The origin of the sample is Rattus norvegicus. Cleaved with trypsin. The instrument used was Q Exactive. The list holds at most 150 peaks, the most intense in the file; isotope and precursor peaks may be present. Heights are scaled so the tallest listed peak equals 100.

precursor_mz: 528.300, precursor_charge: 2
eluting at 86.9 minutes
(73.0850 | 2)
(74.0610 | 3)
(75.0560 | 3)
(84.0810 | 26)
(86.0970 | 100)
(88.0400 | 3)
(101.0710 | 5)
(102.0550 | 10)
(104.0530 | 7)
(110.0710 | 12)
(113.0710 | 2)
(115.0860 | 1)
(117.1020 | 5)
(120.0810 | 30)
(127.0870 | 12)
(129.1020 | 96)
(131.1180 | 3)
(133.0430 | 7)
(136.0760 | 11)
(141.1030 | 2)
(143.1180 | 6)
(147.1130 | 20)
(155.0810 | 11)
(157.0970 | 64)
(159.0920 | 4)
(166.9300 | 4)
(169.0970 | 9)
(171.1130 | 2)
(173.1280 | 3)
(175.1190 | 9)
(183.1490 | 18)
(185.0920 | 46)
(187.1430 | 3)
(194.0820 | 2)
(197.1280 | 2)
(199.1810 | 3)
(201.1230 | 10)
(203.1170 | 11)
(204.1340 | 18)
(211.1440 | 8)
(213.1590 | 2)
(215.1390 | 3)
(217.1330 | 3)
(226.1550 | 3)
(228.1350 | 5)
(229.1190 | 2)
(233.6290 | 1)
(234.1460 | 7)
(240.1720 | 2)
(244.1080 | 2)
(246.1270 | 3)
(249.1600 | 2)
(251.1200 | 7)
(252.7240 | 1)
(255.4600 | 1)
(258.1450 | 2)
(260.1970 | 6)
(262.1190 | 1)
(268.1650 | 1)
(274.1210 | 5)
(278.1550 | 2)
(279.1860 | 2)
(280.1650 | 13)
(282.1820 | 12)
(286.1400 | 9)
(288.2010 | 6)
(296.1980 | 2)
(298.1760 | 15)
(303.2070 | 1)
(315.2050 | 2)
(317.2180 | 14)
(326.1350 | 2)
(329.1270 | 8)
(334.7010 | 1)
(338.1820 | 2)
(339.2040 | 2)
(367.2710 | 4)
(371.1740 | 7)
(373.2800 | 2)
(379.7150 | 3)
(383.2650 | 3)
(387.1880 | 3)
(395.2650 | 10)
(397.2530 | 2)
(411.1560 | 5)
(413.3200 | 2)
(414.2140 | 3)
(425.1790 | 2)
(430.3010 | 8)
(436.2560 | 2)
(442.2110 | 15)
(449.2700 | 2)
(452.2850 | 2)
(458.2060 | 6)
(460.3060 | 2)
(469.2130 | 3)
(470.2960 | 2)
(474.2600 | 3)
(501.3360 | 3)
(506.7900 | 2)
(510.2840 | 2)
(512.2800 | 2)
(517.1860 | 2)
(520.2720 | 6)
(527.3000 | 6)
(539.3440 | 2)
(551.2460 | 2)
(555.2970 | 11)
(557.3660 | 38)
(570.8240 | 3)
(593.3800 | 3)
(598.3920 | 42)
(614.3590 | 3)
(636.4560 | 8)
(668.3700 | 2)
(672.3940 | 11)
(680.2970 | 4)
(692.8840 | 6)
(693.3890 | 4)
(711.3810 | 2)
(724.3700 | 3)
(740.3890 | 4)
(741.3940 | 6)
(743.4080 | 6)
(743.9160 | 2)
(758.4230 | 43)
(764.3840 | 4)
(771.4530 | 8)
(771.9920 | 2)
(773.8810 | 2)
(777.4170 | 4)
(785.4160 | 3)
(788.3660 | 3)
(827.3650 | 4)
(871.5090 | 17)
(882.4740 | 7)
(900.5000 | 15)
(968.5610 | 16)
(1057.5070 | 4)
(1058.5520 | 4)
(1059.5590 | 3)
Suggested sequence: SPIC[+57.0215]PALLGK
Posterior probability: 0.99
Modifications: carbamidomethylation on C4 | Chemical formula: C47H82N12O13S | Share of listed intensity explained: 58% | Bond coverage: 9 of 9 | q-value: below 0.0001 | Protein: NAD-dependent protein deacylase sirtuin-5, mitochondrial (Sirt5, Q68FX9) | Organism: Rattus norvegicus | Neutral mass: 1054.585 Da
Fragment annotation: 86.0970 = imm L/I | 129.1020 = y1-H2O | 157.0970 = a2 | 185.0920 = b2 | 758.4230 = y7 | 598.3920 = y6 | 84.0810 = imm K-NH3 | 147.1130 = y1 | 183.1490 = internal-PI-CO | 204.1340 = y2 | 871.5090 = y8 | 968.5610 = y9 | 298.1760 = b3 | 442.2110 = internal-IC[+57.0215]PA | 317.2180 = y3 | 280.1650 = b3-H2O | 282.1820 = internal-PAL | 395.2650 = internal-PALL | 169.0970 = internal-PA | 211.1440 = internal-PI | 329.1270 = internal-C[+57.0215]PA | 430.3010 = y4 | 371.1740 = internal-PIC[+57.0215] | 133.0430 = imm C(cam) | 143.1180 = internal-LG-CO | 458.2060 = b4 | 741.3940 = y7-NH3 | 274.1210 = internal-IC[+57.0215] | 246.1270 = internal-IC[+57.0215]-CO | 501.3360 = y5 | 379.7150 = y7 2+ | 171.1130 = internal-LG | 436.2560 = y8 2+ | 452.2850 = internal-PALLG | 141.1030 = internal-PA-CO